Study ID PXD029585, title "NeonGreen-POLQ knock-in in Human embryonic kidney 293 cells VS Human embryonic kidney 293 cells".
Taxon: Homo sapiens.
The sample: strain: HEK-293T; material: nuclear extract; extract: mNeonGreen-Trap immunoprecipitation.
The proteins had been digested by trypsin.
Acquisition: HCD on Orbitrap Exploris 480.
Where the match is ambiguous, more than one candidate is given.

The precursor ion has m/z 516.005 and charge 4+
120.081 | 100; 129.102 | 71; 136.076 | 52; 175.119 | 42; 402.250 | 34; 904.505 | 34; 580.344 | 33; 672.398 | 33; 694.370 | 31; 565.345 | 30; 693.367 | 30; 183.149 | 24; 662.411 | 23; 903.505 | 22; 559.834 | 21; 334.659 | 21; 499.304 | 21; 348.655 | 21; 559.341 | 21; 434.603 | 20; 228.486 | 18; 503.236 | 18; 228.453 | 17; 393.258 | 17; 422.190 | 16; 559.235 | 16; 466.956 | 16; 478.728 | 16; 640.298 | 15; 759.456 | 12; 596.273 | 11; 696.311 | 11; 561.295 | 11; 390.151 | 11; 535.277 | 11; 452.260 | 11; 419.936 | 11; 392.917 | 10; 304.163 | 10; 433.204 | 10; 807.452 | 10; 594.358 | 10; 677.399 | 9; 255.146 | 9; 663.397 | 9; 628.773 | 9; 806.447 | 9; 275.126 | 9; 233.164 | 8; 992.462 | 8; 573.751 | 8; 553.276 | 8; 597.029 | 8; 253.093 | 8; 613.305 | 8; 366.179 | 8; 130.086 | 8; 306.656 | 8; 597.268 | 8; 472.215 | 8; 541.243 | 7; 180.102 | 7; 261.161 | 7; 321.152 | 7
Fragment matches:
- 175.12: y1+
- 304.16: y2+
- 433.20: y3+
- 561.30: y4+
- 992.46: y8+
- 553.28: y9++
- 472.22: b4+
- 696.31: b6+
- 348.66: b6++
- 422.19: b7++
- 478.73: b8++
- 535.28: b9++
- 541.24: b5-H2O+
- 120.08: immonium F
Shortlist:
#1 RADESHFLIENSTKEER: 0.99
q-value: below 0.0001; Taxon: Homo sapiens; Precursor neutral mass: 2059.991 Da; Stretches of unproven order: R1-E4, S5-H6, E10-T13
Probably co-isolated: HHDIHPINQYLR (3+), giving b2+ 275.13, b3+ 390.15, b4+ 503.24, b5+ 640.30, y5+ 693.37, y6+ 806.45, y7+ 903.51